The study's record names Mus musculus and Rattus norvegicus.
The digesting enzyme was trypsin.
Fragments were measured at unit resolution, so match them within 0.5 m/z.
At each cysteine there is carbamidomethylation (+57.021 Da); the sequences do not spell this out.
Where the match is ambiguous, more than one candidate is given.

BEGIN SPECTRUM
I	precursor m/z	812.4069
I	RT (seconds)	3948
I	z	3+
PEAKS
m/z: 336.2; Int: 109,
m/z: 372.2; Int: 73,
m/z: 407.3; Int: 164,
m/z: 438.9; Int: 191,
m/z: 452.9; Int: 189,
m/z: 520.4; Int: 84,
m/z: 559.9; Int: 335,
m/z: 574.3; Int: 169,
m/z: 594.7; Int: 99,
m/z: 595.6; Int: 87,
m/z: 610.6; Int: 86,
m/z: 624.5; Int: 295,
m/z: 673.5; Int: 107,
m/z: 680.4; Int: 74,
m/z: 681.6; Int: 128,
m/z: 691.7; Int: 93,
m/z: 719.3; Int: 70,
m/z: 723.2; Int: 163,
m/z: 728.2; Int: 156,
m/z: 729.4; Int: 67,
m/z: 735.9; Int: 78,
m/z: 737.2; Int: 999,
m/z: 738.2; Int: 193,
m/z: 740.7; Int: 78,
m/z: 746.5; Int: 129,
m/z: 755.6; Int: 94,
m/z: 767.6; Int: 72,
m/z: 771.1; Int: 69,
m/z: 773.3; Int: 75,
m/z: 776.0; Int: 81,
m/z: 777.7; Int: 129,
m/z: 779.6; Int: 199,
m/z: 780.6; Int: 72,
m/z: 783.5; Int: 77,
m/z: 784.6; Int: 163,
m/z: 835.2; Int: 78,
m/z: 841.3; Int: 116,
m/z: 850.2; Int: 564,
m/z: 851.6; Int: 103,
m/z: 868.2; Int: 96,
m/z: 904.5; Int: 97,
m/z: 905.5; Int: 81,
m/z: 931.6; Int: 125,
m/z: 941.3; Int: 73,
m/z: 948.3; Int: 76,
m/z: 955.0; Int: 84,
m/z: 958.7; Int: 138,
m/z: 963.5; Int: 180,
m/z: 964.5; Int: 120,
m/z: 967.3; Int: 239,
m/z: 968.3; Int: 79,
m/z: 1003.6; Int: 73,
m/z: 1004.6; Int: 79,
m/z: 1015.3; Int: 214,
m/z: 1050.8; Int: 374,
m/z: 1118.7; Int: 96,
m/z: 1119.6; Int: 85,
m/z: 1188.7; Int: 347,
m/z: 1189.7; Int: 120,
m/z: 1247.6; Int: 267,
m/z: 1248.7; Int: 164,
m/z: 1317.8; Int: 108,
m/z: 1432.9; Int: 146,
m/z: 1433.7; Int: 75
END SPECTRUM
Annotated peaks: y5 (574.3), y8 +LLY (963.5), y10 +PQ (1188.7), y10²⁺ (594.7), y11 +E (1317.8), y12 +D (1432.9), y14²⁺ +HV (835.2), y16²⁺ +CS (958.7), y17²⁺ +L (1015.3), y18²⁺ +A (1050.8), y19³⁺ +H (746.5), b3 +[Formyl]-VAH (336.2), b4 +A (407.3), b5 +L (520.4), b6 +C (680.4), b8 +SH (904.5), b8²⁺ (452.9), b9 +V (1003.6), b10 +D (1118.7), b10²⁺ (559.9), b11 +E (1247.6), b11²⁺ (624.5), b16²⁺ (931.6), b17²⁺ +A (967.3), y3-H2O (372.2), y6-H2O (719.3), b14-H2O²⁺ (784.6), b13²⁺ or y6 (737.2), b15²⁺ or y7 (850.2), y8 isotope (964.5), b10 isotope (1119.6), y10 isotope (1189.7), b11 isotope (1248.7), y12 isotope (1433.7)
Candidate: [Formyl]-VAHALCSHVDEPQLLYAIENK, 0.85 / other, 0.15
Elemental formula: C107H167N29O34S | Error: +1.5 ppm | Matched intensity: 68% | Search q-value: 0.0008 | Neutral mass: 2434.199 Da | Residues whose order the peaks leave open: V1-A2, P12-Q13, L14-Y16, I18-K21